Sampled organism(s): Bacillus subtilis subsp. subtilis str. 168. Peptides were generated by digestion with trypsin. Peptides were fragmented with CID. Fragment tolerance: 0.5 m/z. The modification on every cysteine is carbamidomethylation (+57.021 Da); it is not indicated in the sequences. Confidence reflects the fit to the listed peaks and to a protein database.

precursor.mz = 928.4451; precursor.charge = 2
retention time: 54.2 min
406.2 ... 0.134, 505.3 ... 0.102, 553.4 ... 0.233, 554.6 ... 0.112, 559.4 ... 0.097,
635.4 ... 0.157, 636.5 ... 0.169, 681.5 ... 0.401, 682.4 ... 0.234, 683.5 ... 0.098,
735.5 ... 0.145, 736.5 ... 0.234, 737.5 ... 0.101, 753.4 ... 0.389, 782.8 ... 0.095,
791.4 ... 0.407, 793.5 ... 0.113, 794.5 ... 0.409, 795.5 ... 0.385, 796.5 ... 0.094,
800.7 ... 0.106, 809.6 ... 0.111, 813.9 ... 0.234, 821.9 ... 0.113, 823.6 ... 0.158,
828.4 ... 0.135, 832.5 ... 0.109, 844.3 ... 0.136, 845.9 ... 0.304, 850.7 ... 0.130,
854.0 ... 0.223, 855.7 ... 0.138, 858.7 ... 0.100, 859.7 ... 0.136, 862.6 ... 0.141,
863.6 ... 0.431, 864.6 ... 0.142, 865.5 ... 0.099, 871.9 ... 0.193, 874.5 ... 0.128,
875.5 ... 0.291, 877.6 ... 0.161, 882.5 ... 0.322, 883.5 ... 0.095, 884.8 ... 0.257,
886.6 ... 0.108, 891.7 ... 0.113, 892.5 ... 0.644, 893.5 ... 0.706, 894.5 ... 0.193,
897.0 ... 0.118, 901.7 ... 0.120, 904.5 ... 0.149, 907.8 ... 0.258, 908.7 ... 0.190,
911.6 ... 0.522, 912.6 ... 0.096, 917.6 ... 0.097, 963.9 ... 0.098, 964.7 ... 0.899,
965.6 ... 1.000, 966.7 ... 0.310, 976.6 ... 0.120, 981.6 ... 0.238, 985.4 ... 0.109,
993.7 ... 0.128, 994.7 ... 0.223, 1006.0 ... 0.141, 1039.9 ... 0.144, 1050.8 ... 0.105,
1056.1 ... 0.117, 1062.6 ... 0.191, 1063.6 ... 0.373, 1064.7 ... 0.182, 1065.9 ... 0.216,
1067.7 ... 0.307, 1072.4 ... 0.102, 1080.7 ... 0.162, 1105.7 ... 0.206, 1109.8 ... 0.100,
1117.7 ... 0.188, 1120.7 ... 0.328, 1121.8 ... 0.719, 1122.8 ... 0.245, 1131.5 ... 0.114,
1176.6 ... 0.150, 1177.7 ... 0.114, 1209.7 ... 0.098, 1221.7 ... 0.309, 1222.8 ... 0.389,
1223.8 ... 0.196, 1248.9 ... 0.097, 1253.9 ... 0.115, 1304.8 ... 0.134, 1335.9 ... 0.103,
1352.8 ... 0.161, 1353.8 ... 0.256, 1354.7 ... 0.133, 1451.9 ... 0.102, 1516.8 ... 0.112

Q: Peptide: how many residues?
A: 16 amino acid residues.

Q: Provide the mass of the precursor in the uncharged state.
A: 1854.876 Da, i.e. (m/z − 1.00728) × 2.

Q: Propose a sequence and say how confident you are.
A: DPQYMTGVGLIQFACR
Probability correct: 0.99

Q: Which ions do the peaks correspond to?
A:
- 406.2: y3
- 553.4: y4
- 635.4: b5
- 681.5: y5
- 682.4: y5 iso1
- 736.5: b6
- 737.5: b6 iso1
- 793.5: b7
- 794.5: y6
- 874.5: b8-H2O
- 875.5: b8-NH3
- 892.5: b8
- 964.7: y8
- 1062.6: b10
- 1063.6: y9
- 1064.7: y9 iso1
- 1120.7: y10
- 1221.7: y11
- 1352.8: y12

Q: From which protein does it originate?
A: Cell division protein FtsA (ftsA, P28264), residues 358 to 373.